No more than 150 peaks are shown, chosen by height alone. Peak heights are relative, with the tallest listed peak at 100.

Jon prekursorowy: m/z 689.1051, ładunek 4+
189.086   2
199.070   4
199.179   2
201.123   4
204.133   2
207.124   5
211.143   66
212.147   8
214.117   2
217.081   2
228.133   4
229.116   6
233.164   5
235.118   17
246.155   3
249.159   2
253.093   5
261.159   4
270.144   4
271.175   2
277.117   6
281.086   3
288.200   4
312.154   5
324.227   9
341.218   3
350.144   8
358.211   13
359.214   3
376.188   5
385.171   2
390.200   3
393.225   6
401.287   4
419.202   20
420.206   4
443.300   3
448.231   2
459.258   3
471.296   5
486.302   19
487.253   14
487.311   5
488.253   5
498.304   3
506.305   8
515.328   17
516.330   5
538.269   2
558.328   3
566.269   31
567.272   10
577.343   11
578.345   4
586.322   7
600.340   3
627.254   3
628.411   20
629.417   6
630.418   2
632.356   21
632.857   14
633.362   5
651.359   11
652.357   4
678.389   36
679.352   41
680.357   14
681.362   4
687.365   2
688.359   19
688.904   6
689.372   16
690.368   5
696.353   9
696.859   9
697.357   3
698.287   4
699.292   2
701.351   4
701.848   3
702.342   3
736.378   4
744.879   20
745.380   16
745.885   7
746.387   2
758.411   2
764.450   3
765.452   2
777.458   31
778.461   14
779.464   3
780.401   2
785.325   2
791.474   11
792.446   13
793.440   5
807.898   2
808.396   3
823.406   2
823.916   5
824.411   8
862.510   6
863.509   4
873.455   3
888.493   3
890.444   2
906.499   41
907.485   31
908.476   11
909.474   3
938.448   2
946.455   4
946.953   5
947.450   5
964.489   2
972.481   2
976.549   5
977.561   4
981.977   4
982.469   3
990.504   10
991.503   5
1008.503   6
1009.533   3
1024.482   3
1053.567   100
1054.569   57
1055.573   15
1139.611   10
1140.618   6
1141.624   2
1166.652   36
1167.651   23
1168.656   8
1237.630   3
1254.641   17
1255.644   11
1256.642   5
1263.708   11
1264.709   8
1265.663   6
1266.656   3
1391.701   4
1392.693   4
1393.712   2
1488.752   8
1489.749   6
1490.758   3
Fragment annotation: 271.175 [y2-NH3], 288.200 [y2], 341.218 [internal-LNL], 350.144 [internal-PHD], 376.188 [internal-DFI], 401.287 [y3], 419.202 [b3], 420.206 [b3 iso1], 498.304 [y4-NH3], 515.328 [y4], 516.330 [y4 iso1], 566.269 [b4], 567.272 [b4 iso1], 627.254 [internal-PHDYN], 628.411 [y5], 629.417 [y5 iso1], 630.418 [y5 iso2], 651.359 [a5], 652.357 [a5 iso1], 679.352 [b5], 680.357 [b5 iso1], 681.362 [b5 iso2], 696.353 [y11++], 696.859 [y11++ iso1], 697.357 [y11++ iso2], 698.287 [internal-PHDYNA], 699.292 [internal-PHDYNA iso1], 736.378 [y12-NH3++], 744.879 [y12++], 745.380 [y12++ iso1], 745.885 [y12++ iso2], 746.387 [y12++ iso3], 780.401 [y13++], 791.474 [y6], 792.446 [b6], 807.898 [b14++], 808.396 [b14++ iso1], 823.916 [y14++], 824.411 [y14++ iso1], 862.510 [y7], 863.509 [y7 iso1], 873.455 [y15++], 890.444 [b7-NH3], 946.455 [b16++], 946.953 [b16++ iso1], 947.450 [b16++ iso2], 972.481 [y17-H2O++], 976.549 [y8], 977.561 [y8 iso1], 981.977 [b17++], 990.504 [b8-H2O], 991.503 [b8-H2O iso1], 1008.503 [b8], 1139.611 [y9], 1140.618 [y9 iso1], 1141.624 [y9 iso2], 1237.630 [y10-NH3], 1254.641 [y10], 1255.644 [y10 iso1], 1256.642 [y10 iso2], 1265.663 [b11], 1266.656 [b11 iso1], 1391.701 [y11], 1392.693 [y11 iso1], 1488.752 [y12], 1489.749 [y12 iso1], 1490.758 [y12 iso2]
Interpretation: RFDFILDTVSAPHDYNAYLNLLR
Estimated confidence: 99%
Not ruled out: none in contention
Molecular formula: C127H189N33O36
Calculated monoisotopic mass: 2752.3973 Da
Error: -2.2 ppm
Bonds covered: 18 of 22
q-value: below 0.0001
Source protein: Alcohol dehydrogenase, NADP-dependent (adhC, A0A0K2GIJ3)
Taxon: Nitrospira moscoviensis
Residues the ladder does not order: R1-D3, D7-T8, L22-R23

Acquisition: The sample is from Nitrospira moscoviensis. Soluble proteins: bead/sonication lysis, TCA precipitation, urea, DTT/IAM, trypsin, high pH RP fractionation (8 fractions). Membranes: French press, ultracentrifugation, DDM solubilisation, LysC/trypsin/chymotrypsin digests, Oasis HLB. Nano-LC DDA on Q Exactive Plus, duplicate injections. Sample details: run type: fraction series; strain: M-1; genome: NZ_CP011801.1; material: cells; medium: NOB mineral salts medium with nitrite; setting: membrane bioreactor, steady state; extract: soluble protein fraction, high pH reversed-phase fractionated; fraction: high pH fraction 8. Digestion: trypsin.